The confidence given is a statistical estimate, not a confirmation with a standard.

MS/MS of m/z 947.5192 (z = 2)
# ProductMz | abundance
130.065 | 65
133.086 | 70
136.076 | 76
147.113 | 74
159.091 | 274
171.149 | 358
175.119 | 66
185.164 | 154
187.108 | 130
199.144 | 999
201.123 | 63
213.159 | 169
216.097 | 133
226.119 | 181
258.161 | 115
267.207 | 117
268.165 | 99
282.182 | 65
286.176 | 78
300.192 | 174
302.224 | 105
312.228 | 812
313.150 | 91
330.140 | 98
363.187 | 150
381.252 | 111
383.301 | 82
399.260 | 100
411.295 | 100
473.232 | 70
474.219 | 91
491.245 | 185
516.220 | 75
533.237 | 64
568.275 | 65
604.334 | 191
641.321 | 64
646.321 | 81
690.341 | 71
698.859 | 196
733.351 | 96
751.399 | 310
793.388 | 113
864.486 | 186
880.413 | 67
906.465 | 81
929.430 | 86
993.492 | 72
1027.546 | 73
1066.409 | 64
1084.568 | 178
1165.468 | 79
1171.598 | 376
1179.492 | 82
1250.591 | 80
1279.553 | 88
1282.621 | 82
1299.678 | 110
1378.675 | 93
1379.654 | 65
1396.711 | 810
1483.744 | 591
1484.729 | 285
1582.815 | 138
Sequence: VVLVSPQSGYLFIQTDK
Confidence: 0.99
Mods: none
Chemical formula: C88H140N20O26
Cleavages seen: 13 of 16
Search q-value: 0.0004
Observed mass: 1893.024 Da
Interpreted peaks: 136.076 imm. Y, 147.113 y1, 171.149 a2, 185.164 int(VL-CO), 187.108 int(VS), 199.144 b2, 213.159 int(VL), 216.097 int(QS), 226.119 int(PQ), 282.182 int(LVS-H2O), 300.192 int(LVS), 312.228 b3, 313.150 int(SPQ), 363.187 y3, 383.301 a4, 399.260 int(VLVS), 411.295 b4, 473.232 y4-H2O, 474.219 y4-NH3, 491.245 y4, 533.237 int(PQSGY), 604.334 y5, 641.321 y11-H2O++, 646.321 int(PQSGYL), 690.341 y12-NH3++, 698.859 y12++, 751.399 y6, 864.486 y7, 1027.546 y8, 1084.568 y9, 1171.598 y10, 1282.621 y11-NH3, 1396.711 y12, 1483.744 y13, 1582.815 y14

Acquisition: Species of origin: Ursus arctos arctos. The sample: material: blood plasma (EDTA); extract: 50K MWCO filter permeate. The proteins were cleaved with trypsin. Recorded with HCD fragmentation (instrument: Q Exactive HF).